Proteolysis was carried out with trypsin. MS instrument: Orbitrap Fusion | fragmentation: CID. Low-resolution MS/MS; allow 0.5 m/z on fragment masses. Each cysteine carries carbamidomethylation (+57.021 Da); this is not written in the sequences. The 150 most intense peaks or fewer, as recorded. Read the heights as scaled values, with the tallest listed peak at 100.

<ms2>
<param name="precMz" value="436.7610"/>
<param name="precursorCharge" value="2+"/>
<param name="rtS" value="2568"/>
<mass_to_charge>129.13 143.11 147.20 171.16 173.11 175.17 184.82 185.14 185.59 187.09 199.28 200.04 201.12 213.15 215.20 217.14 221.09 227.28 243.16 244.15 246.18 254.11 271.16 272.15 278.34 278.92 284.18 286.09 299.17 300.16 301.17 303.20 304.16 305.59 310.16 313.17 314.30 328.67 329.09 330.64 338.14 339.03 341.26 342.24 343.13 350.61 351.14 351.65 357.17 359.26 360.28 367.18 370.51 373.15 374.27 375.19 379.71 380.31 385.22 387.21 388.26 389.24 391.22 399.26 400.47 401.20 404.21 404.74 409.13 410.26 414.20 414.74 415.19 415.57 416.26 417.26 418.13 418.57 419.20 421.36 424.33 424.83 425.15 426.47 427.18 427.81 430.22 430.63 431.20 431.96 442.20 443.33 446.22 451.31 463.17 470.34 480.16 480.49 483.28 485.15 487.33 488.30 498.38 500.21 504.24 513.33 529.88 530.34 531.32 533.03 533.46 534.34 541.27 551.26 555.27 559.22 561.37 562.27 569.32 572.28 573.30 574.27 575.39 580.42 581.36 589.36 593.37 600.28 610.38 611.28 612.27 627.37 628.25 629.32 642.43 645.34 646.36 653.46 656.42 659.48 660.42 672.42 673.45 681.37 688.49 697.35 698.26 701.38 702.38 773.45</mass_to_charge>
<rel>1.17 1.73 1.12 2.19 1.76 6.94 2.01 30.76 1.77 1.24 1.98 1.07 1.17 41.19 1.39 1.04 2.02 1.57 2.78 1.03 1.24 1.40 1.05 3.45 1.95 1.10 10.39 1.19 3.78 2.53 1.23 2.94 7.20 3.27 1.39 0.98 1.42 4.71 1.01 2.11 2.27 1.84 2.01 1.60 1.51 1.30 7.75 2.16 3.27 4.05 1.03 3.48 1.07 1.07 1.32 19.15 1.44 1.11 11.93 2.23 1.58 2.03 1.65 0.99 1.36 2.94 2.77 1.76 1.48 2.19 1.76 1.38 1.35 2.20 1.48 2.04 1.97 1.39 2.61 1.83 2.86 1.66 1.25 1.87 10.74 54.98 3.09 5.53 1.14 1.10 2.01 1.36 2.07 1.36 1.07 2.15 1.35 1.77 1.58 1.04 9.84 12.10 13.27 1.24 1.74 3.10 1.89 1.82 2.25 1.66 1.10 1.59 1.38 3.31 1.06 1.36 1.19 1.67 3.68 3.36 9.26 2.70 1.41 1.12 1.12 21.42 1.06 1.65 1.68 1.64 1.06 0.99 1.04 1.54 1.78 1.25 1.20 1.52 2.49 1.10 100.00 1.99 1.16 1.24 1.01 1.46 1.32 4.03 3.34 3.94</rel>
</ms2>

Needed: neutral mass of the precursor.
871.507 Da, the result of (m/z minus 1.00728) times 2.

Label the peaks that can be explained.
175.17 y1, 304.16 y2, 375.19 y3, 488.30 y4, 589.36 y5, 660.42 y6, 773.45 y7, 213.15 b2, 284.18 b3, 385.22 b4, 498.38 b5, 569.32 b6, 572.28 y5-NH3, 367.18 b4-H2O, 185.14 a2, 427.81 p-H2O(2+)

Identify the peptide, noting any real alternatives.
1) VLATLAER, probability 99%

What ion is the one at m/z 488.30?
The ion y4 accounts for m/z 488.30: the last 4 residues (LAER), charge 1+.

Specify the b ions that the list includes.
b2, b3, b4, b5 and b6.

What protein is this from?
Pre-mRNA-processing factor 40 homolog B (AB1Y20_000245, A0AB34K8U6), residues 192 to 199.